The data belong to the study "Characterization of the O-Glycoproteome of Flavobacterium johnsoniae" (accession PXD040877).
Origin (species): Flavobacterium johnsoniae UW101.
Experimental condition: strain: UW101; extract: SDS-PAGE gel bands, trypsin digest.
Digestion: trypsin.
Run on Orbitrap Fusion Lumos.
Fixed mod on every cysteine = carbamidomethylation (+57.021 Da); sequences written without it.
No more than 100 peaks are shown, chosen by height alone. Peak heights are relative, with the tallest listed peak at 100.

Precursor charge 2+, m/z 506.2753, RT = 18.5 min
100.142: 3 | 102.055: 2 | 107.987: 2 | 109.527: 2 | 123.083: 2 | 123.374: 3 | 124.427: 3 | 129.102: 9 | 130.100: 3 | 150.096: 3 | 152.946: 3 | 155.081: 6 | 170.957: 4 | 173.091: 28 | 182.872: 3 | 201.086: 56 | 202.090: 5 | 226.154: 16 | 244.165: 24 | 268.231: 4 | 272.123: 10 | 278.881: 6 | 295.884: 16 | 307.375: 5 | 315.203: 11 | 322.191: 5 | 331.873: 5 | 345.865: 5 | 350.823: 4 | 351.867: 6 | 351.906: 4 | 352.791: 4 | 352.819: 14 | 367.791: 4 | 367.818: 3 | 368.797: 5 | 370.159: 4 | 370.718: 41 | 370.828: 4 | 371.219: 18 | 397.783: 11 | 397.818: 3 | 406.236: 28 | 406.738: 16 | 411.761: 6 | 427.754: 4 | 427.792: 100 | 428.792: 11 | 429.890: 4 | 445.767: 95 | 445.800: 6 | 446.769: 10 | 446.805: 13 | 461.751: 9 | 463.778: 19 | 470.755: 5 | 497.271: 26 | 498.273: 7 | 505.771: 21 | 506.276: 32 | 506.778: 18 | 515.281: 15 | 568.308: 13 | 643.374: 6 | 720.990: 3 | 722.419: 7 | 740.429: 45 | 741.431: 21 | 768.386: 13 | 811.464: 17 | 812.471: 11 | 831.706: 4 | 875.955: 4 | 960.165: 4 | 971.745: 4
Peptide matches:
1. AEAPKAEAPK [secure]
Modifications: none
Chemical formula: C44H74N12O15
Monoisotopic mass: 1010.5397 Da
Precursor error: -3.6 ppm
Explained intensity: 53%
Bond coverage: 8 of 9
From protein: Dihydrolipoyllysine-residue succinyltransferase component of 2-oxoglutarate dehydrogenase complex (Fjoh_1255, A5FKI1)
Neutral mass: 1010.536 Da
Fragment assignments: 102.055 [E immonium]; 129.102 [y1-18]; 173.091 [a2]; 201.086 [b2]; 202.090 [b2 M+1]; 226.154 [y2-18]; 244.165 [y2]; 272.123 [b3]; 315.203 [y3]; 322.191 [y6^2]; 370.718 [y7^2]; 371.219 [y7^2 M+1]; 406.236 [y8^2]; 406.738 [y8^2 M+1]; 461.751 [y9-18^2]; 470.755 [y9^2]; 497.271 [b5]; 498.273 [b5 M+1]; 506.276 [parent^2]; 506.778 [parent^2 M+1]; 515.281 [y5]; 568.308 [b6]; 643.374 [y6]; 722.419 [y7-18]; 740.429 [y7]; 741.431 [y7 M+1]; 768.386 [b8]; 811.464 [y8]; 812.471 [y8 M+1]